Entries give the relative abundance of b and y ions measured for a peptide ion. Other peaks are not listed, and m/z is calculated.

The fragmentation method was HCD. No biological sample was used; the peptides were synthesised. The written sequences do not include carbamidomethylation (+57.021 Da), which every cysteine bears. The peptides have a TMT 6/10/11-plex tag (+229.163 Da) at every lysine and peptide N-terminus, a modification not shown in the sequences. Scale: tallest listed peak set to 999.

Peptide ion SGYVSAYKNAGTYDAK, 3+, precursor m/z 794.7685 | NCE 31
317.2022; 140 b1
374.2237; 90 b2
376.2757; 260 y1
447.3128; 999 y2
537.2870; 170 b3
562.3398; 120 y3
636.3555; 170 b4
657.8765; 180 b8 2+
713.4088; 50 y9 2+
714.8980; 240 b9 2+
723.3875; 110 b5
725.4031; 140 y4
750.4166; 240 b10 2+
778.9273; 130 b11 2+
826.4508; 90 y5
829.4511; 90 b12 2+
830.4590; 110 y11 2+
873.9750; 120 y12 2+
883.4723; 170 y6
910.9828; 40 b13 2+
923.5092; 40 y13 2+
954.5094; 120 y7
957.4879; 60 b7
968.4963; 320 b14 2+
1004.0148; 30 b15 2+
1033.5516; 40 y15 2+
1068.5522; 90 y8

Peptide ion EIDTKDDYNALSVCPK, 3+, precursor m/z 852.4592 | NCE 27
237.1679; 20 y2 2+
317.1832; 30 y3 2+
359.2128; 270 b1
376.2757; 529 y1
473.3285; 999 y2
580.8318; 350 b6 2+
587.3238; 380 b3
633.3591; 500 y3
638.3453; 809 b7 2+
719.8770; 120 b8 2+
732.4276; 190 y4
776.8984; 430 b9 2+
812.4169; 559 b10 2+
819.4596; 529 y5
868.9590; 330 b11 2+
912.4750; 290 b12 2+
932.5436; 190 y6
962.0092; 80 b13 2+
985.0269; 180 y13 2+
1003.5807; 200 y7
1042.0245; 80 b14 2+
1042.5404; 90 y14 2+
1099.0824; 50 y15 2+
1117.6237; 80 y8
1275.6832; 90 b7
1280.6870; 140 y9
1395.7140; 110 y10

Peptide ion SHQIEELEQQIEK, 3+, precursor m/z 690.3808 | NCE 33
291.6635; 480 b3 2+
309.7048; 20 y3 2+
317.2022; 40 b1
348.2055; 220 b4 2+
376.2757; 500 y1
412.7268; 450 b5 2+
454.2611; 200 b2
477.2481; 999 b6 2+
505.3183; 839 y2
533.7902; 180 b7 2+
582.3197; 210 b3
598.3115; 140 b8 2+
618.4024; 410 y3
662.3408; 60 b9 2+
695.4038; 120 b4
726.3701; 20 b10 2+
746.4610; 140 y4
824.4464; 80 b5
874.5195; 70 y5
953.4890; 120 b6
1003.5621; 40 y6
1066.5730; 60 b7
1195.6156; 70 b8
1323.6742; 10 b9

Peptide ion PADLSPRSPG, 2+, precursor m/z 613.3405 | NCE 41
173.0921; 280 y2
260.1241; 80 y3
327.2230; 10 b1
398.2601; 70 b2
483.7821; 120 b7 2+
513.2780; 859 y5
527.2982; 30 b8 2+
600.3100; 70 y6
626.3711; 240 b4
713.4031; 999 b5
810.4559; 80 b6
828.4210; 60 y8
899.4581; 70 y9

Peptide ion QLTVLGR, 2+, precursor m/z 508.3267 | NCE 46
175.1190; 999 y1
232.1404; 140 y2
345.2245; 60 y3
358.2288; 480 b1
444.2929; 70 y4
471.3128; 400 b2
545.3406; 100 y5
572.3605; 500 b3
658.4246; 80 y6
671.4290; 150 b4

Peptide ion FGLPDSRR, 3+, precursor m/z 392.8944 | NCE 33
175.1190; 100 y1
209.6297; 999 y3 2+
315.6695; 50 y5 2+
377.2386; 40 b1
400.7223; 20 y7 2+
418.2521; 20 y3
434.2601; 170 b2
501.7821; 10 b7 2+
547.3442; 120 b3
630.3318; 10 y5
759.4238; 130 b5

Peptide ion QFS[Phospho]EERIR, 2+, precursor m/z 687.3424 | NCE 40
175.1190; 430 y1
288.2030; 210 y2
358.2288; 999 b1
444.3041; 160 y3
505.2972; 430 b2
573.3467; 150 y4
702.3893; 50 y5

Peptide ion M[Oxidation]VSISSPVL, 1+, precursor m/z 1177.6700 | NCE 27
328.2231; 80 y3
377.2056; 120 b1
476.2740; 210 b2
563.3060; 230 b3
676.3901; 559 b4
763.4221; 430 b5
850.4542; 999 b6
1046.5753; 360 b8

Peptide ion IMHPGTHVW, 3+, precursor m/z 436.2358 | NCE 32
205.0972; 450 y1
304.1656; 120 y2
343.2543; 649 b1
383.2176; 130 b5 2+
433.7414; 180 b6 2+
474.2948; 999 b2
502.2709; 230 b7 2+
599.2936; 110 y5
611.3537; 999 b3
696.3464; 200 y6
765.4279; 210 b5
866.4756; 200 b6

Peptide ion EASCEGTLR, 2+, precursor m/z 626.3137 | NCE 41
175.1190; 999 y1
359.2128; 300 b1
430.2499; 120 b2
446.2722; 460 y4
517.2819; 230 b3
677.3126; 290 b4
735.3454; 120 y6
806.3552; 290 b5
822.3774; 160 y7
863.3766; 340 b6
893.4146; 490 y8
964.4243; 140 b7
1077.5084; 120 b8

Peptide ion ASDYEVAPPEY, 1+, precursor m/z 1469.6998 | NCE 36
301.2073; 70 b1
388.2393; 40 b2
408.1765; 100 y3
503.2663; 480 b3
505.2293; 160 y4
666.3297; 210 b4
795.3722; 999 b5
894.4406; 270 b6
965.4777; 100 b7

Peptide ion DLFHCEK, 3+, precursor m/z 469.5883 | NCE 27
333.1781; 360 y3 2+
345.1971; 120 b1
371.7079; 609 b4 2+
376.2757; 360 y1
401.7076; 460 y4 2+
451.7232; 340 b5 2+
458.2812; 250 b2
475.2418; 40 y5 2+
505.3183; 629 y2
516.2445; 140 b6 2+
531.7838; 110 y6 2+
605.3496; 999 b3
665.3490; 909 y3
742.4086; 200 b4
802.4079; 30 y4

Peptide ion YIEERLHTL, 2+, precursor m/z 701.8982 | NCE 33
233.1496; 120 y2
370.2085; 250 y3
393.2336; 689 b1
460.7556; 440 b5 2+
483.2926; 80 y4
506.3176; 270 b2
517.2976; 90 b6 2+
585.8271; 999 b7 2+
635.3602; 809 b3
636.3509; 519 b8 2+
639.3937; 270 y5
764.4028; 330 b4
768.4363; 749 y6
897.4789; 290 y7
920.5039; 140 b5
1010.5629; 569 y8